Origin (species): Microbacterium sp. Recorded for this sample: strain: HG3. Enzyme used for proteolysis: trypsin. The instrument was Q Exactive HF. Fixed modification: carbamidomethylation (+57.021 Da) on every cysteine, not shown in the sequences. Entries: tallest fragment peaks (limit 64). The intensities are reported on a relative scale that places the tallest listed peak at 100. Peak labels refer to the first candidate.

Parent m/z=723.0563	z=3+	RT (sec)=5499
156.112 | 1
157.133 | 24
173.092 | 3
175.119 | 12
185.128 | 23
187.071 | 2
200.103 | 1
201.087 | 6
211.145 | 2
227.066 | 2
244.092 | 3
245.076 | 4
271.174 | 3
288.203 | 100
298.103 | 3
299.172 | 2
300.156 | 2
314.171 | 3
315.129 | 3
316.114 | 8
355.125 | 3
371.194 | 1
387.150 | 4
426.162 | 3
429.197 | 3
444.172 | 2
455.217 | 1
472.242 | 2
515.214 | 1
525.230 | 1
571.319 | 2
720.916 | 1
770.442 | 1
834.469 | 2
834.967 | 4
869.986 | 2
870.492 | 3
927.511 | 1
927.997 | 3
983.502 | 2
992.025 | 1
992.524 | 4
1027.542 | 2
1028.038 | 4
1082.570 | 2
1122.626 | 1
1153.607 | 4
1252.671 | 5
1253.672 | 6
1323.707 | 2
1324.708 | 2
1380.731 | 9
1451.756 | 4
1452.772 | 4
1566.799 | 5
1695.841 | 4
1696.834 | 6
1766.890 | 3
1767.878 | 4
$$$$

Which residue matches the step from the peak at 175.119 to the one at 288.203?
A difference of 113.084 is observed; it matches leucine or isoleucine (L/I), residue mass 113.084.

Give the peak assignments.
175.119 (y1 +R), 288.203 (y2 +I), 571.319 (y5 +PAD), 770.442 (y14²⁺), 834.469 (y16²⁺ +GA), 869.986 (y17²⁺ +A), 927.511 (y18²⁺ +D), 992.025 (y19²⁺ +E), 1027.542 (y20²⁺ +A), 185.128 (b2 +IA), 314.171 (b3 +E), 429.197 (b4 +D), 271.174 (y2-NH3), 1122.626 (y10-NH3), 1252.671 (y11-H2O), 1253.672 (y11-NH3), 983.502 (y19-NH3²⁺), 157.133 (a2), 173.092 (int. AE-CO), 187.071 (int. DA), 200.103 (int. AGA), 201.087 (int. AE), 227.066 (int. ED-H2O), 244.092 (int. DAG), 245.076 (int. ED), 298.103 (int. AED-H2O), 299.172 (int. AGAV), 300.156 (int. ADI), 315.129 (int. DAGA), 316.114 (int. AED), 387.150 (int. AEDA), 834.967 (y16²⁺ isotope), 870.492 (y17²⁺ isotope), 1028.038 (y20²⁺ isotope)

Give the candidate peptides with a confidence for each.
{"IAEDAGAVAVMALERVPADIR": "99%"}

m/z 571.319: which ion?
The signal at m/z 571.319 corresponds to y5, namely the last 5 residues (PADIR), charge 1+.

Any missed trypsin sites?
Count: 1. Location: after R15.

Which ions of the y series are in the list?
y1, y2, y5, y14, y16, y17, y18, y19 and y20.